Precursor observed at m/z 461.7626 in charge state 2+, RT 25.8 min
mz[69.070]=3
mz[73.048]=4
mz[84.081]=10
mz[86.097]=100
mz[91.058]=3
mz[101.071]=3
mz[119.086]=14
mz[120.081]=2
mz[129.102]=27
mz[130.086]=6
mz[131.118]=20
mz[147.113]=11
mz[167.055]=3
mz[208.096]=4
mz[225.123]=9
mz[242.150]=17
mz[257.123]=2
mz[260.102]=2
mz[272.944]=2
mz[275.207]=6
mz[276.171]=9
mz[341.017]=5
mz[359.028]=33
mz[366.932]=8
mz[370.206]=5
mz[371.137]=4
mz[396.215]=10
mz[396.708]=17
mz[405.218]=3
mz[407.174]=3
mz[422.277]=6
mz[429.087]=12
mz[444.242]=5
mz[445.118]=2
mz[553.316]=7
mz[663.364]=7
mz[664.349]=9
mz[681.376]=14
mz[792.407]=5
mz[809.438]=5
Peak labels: y1 +K = 147.113 | y2 +K = 275.207 | y3 +F = 422.277 | y4 +M = 553.316 | y5 +Q = 681.376 | y6 +Q = 809.438 | y6 2+ = 405.218 | b2 +IQ = 242.150 | b3 +Q = 370.206 | y1-H2O = 129.102 | y1-NH3 = 130.086 | y5-NH3 = 664.349 | y6-NH3 = 792.407 | y6-NH3 2+ = 396.708 | b2-NH3 = 225.123 | internal-QQ = 257.123 | internal-FK = 276.171 | internal-QMF = 407.174 | imm(K-NH3) = 84.081 | imm(L/I) = 86.097 | imm(Q) = 101.071 | imm(F) = 120.081
Call: IQQMFKK, 99%
Elemental formula: C42H71N11O10S; Monoisotopic mass: 921.5106 Da; Matched intensity: 66%; Bond coverage: 6 of 6; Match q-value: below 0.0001; Residues the ladder does not order: none

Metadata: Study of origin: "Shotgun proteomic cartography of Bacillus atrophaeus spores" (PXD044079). Taxon: Bacillus atrophaeus ATCC 9372. Recorded for this sample: strain: ATCC 9372; material: spores; extract: SDS-PAGE single band, trypsin digest. Protease: trypsin. Instrument = Q Exactive HF.